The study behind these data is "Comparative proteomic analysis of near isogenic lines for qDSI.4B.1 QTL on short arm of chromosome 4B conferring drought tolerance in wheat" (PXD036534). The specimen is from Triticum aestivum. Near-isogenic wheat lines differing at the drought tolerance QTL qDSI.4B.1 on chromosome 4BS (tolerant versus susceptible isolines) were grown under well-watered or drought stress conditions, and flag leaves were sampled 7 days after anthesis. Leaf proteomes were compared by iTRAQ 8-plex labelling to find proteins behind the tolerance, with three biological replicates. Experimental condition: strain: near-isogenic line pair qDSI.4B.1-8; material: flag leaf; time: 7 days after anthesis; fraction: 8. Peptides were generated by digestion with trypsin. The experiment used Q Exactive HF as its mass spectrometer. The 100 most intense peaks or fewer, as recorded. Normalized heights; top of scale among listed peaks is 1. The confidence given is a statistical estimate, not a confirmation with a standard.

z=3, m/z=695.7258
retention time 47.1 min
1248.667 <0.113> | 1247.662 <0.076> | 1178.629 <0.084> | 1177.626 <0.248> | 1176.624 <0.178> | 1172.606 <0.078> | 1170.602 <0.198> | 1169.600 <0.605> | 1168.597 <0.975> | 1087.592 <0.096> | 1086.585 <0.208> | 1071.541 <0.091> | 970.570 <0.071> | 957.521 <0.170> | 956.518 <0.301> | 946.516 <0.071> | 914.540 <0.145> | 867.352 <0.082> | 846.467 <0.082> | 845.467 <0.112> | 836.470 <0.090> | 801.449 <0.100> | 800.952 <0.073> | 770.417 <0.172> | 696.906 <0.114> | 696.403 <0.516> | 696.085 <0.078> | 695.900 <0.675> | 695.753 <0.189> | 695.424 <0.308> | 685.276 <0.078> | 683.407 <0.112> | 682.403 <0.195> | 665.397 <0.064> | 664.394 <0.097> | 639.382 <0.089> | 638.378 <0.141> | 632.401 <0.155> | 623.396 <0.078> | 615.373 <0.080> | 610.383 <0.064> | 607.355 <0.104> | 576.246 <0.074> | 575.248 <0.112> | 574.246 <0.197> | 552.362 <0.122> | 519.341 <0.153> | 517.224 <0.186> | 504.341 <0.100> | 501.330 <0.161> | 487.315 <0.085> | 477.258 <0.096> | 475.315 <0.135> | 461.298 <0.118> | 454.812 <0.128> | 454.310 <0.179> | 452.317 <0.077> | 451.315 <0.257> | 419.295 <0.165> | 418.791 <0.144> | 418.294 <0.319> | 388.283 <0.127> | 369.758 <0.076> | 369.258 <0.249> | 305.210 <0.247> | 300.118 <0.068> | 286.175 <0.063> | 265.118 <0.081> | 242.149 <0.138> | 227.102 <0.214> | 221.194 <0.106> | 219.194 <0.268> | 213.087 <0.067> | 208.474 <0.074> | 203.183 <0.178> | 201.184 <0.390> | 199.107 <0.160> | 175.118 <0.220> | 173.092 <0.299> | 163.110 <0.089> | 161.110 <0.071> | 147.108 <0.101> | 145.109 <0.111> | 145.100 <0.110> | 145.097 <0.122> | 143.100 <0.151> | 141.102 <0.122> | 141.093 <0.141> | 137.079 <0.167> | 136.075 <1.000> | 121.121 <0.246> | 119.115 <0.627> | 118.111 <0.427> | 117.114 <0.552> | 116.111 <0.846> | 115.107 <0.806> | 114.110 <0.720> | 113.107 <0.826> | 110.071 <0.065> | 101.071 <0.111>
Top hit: TAIQAK[iTRAQ8plex]PDSVYFVVSR [almost certain]
Molecular formula: C88[13C]7H153N24[15N]O27
Theoretical neutral mass: 2084.1573 Da
Mass error: -0.8 ppm
Intensity explained: 50%
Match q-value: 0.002
Order taken from the database: T1-A2, S9-V10, F12-S15
Annotation: 175.12: y(1) | 607.36: y(5) | 770.42: y(6) | 956.52: y(8) | 1071.54: y(9) | 1168.60: y(10) | 800.95: y(11) 2+ | 836.47: y(12) 2+ | 173.09: b(2) | 286.18: b(3) | 145.10: a(2) | 300.12: int(PDS) | 632.40: int(QAK[iTRAQ8plex]) | 101.07: Imm-Q | 136.08: Imm-Y | 305.21: cleaved tag | 113.11: reporter ion | 114.11: reporter ion | 115.11: reporter ion | 116.11: reporter ion | 117.11: reporter ion | 118.11: reporter ion | 119.12: reporter ion | 121.12: reporter ion | 137.08: Imm-Y isotope | 801.45: y(11) 2+ isotope | 957.52: y(8) isotope | 1169.60: y(10) isotope | 1170.60: y(10) 2nd isotope